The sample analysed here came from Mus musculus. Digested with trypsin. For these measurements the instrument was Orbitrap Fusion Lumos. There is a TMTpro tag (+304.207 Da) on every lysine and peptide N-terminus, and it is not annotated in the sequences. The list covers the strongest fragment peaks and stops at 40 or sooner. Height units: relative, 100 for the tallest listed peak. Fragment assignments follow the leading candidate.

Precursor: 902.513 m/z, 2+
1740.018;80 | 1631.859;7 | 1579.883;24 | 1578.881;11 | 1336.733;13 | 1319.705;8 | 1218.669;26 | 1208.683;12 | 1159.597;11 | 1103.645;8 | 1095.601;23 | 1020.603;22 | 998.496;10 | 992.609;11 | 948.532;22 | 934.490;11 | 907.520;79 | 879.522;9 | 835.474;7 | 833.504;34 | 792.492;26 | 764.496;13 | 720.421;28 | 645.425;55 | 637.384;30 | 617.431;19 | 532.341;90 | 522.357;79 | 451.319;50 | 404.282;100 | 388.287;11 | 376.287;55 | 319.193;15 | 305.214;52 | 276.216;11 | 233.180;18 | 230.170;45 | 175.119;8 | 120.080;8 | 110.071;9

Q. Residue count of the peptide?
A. The peptide has 10 residues.

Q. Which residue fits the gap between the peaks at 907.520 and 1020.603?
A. Delta = 113.083; match: leucine or isoleucine (L/I) (residue mass 113.084).

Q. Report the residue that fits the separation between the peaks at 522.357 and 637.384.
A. gap=115.027; residue=aspartate (D); residue mass=115.027

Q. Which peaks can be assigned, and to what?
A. imm F (120.080), whole tag (305.214), a1 (376.287), b1 (404.282), y1 (451.319), y2 (522.357), b2 (532.341), a3 (617.431), y3 (637.384), b3 (645.425), y4-CH4SO (720.421), a4 (764.496), b4 (792.492), y5-CH4SO (833.504), a5 (879.522), b5 (907.520), y6-CH4SO (948.532), a6 (992.609), b6 (1020.603), y7-CH4SO (1095.601), b7-CH4SO (1103.645), y7 (1159.597), y8-CH4SO (1208.683), b8-CH4SO (1218.669), y9-CH4SO (1336.733)

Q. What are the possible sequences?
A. VQIFDLM[+15.9949]DAK (prob. 0.99)